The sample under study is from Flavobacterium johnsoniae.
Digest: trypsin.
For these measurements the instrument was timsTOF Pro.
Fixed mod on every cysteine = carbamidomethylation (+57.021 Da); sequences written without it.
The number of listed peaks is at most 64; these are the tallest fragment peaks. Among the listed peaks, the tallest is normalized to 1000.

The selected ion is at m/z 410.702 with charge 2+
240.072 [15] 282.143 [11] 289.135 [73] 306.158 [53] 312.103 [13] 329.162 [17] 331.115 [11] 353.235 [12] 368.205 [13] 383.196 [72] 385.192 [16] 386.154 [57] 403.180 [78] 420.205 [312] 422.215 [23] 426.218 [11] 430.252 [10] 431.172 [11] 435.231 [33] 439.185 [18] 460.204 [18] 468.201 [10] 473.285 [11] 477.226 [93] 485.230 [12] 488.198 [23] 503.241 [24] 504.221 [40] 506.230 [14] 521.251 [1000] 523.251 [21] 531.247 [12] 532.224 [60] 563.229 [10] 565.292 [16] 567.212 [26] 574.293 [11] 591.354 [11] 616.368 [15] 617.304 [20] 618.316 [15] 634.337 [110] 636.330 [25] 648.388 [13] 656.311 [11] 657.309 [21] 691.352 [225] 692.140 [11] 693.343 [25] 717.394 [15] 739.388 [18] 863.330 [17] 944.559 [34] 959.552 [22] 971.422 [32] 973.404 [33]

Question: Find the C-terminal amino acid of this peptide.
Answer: R = arginine.

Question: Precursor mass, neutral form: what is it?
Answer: Neutral mass = 2 × (m/z − 1.00728) = 819.389 Da.

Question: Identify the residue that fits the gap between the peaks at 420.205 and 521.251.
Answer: Gap 101.046: threonine (T), residue mass 101.048.

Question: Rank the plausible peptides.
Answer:
- EGITNMR | high, 99%

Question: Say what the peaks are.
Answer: 521.251 is y4, 420.205 is y3, 691.352 is y6, 634.337 is y5, 403.180 is y3-NH3, 289.135 is y2-NH3, 383.196 is b4-H2O, 306.158 is y2, 504.221 is y4-NH3, 503.241 is y4-H2O, 617.304 is y5-NH3, 282.143 is b3-H2O